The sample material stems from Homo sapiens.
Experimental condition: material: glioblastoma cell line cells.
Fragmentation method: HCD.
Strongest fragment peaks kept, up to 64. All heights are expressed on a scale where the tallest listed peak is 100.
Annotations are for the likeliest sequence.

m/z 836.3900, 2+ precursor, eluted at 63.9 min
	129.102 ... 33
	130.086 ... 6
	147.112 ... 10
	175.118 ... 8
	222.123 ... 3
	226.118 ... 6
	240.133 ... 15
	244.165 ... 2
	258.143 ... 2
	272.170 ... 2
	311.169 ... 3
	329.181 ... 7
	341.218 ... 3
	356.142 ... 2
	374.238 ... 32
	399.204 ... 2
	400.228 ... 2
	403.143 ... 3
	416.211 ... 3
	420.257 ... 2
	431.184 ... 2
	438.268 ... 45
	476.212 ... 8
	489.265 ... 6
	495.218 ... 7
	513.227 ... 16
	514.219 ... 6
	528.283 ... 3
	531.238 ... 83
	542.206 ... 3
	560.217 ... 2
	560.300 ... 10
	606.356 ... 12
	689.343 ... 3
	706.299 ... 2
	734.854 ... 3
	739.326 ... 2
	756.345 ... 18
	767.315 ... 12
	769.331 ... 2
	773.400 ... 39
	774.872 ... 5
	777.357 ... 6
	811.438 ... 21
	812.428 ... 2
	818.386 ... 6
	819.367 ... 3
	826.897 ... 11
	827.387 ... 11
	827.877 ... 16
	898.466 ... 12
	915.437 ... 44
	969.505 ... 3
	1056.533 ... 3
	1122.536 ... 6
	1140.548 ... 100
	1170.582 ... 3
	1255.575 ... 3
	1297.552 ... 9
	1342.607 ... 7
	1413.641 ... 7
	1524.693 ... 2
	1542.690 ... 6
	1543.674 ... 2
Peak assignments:
y1-H2O: 129.102
y1-NH3: 130.086
y1: 147.112
internal PQ: 226.118
b2-H2O: 240.133
b2: 258.143
b3-H2O: 311.169
b3: 329.181
internal PEE: 356.142
y4: 374.238
internal EASD: 403.143
b4: 416.211
y5: 489.265
b5-H2O: 513.227
b5: 531.238
internal PEEAD: 542.206
y6: 560.300
y7: 689.343
b14²⁺: 706.299
b7-NH3: 739.326
b7: 756.345
y8: 818.386
precursor-NH3²⁺: 827.387
y9: 915.437
y11-H2O: 1122.536
y11: 1140.548
y12: 1255.575
b12: 1297.552
y13: 1342.607
y14: 1413.641
y15: 1542.690
Best candidate: KEASDPQPEEADGGLK at M+1 (90%)
Formula: C69H111N19O29
Theoretical neutral mass: 1669.7795 Da
Matched intensity: 65%
Protein: F-actin-capping protein subunit alpha-1 (CAPZA1, P52907)
Organism: Homo sapiens
Precursor neutral mass: 1670.765 Da (M+1 peak)
Order not fixed by the main ion series: P6-Q7